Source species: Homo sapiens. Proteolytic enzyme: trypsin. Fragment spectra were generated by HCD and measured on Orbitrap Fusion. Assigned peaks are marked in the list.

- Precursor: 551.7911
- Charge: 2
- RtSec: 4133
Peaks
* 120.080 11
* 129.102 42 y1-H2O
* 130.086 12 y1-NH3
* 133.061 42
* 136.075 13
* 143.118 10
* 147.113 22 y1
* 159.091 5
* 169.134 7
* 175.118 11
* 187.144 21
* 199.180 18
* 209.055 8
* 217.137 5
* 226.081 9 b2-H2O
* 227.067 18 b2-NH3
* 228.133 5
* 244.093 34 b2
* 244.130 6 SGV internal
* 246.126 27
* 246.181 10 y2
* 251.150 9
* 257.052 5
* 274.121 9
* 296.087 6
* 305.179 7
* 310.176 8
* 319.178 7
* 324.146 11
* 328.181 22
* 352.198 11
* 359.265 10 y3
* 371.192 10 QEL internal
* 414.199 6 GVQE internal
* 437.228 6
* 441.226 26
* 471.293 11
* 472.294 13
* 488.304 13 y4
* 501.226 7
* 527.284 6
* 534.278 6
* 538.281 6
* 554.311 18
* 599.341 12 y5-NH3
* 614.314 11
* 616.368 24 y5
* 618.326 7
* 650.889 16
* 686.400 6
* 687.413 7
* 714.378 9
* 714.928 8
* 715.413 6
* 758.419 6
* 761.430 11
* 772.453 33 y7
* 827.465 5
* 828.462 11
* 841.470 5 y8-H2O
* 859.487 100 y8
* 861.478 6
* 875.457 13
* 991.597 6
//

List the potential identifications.
DQSGVQELVK
Confidence: 0.99

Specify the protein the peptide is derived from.
Armadillo repeat-containing protein 6 (ARMC6, Q6NXE6), residues 336 to 345.

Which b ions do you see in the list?
b2.

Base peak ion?
m/z: 859.487 | Ion: y8 | Description: the last 8 residues (SGVQELVK), charge 1+

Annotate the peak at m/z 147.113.
Ion: y1. m/z: 147.113. Corresponds to the last residue (K), charge 1+.